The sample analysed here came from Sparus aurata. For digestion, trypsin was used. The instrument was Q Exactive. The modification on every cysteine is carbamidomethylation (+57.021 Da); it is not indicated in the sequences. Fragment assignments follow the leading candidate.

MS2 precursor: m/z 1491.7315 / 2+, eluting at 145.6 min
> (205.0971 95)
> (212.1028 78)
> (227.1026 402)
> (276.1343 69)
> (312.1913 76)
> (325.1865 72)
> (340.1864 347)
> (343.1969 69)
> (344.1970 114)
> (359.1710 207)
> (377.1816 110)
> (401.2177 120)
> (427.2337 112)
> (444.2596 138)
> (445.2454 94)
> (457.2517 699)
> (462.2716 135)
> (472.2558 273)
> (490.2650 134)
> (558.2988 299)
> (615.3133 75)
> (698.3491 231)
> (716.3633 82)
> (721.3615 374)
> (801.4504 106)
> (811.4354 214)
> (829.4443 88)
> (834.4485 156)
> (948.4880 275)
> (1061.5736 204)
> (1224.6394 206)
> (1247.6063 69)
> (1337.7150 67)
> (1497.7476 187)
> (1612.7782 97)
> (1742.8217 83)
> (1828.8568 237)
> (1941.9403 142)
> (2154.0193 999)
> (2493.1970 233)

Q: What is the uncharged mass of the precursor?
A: 2981.448 Da, obtained as 2 × (m/z − 1.00728).

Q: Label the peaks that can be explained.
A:
- b2, 205.0971
- PE internal, 227.1026
- b3, 276.1343
- TLP internal, 312.1913
- LPE internal, 340.1864
- GATL internal, 343.1969
- b4-H2O, 359.1710
- b4, 377.1816
- y4, 457.2517
- a5, 462.2716
- b5-H2O, 472.2558
- b5, 490.2650
- y5, 558.2988
- b7-H2O, 698.3491
- b7, 716.3633
- y6, 721.3615
- a8, 801.4504
- b8-H2O, 811.4354
- b8, 829.4443
- y7, 834.4485
- y8, 948.4880
- y9, 1061.5736
- y10, 1224.6394
- y11, 1337.7150
- y12, 1497.7476
- y13, 1612.7782
- y15, 1828.8568
- y16, 1941.9403
- y18, 2154.0193
- y21, 2493.1970

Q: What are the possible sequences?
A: FGATLPEIPDISEDCLYLNIYTPANR
Confidence: almost certain
Next best: -

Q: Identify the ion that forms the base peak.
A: For m/z 2154.0193, the assignment is y18: the last 18 residues (PDISEDCLYLNIYTPANR), charge 1+.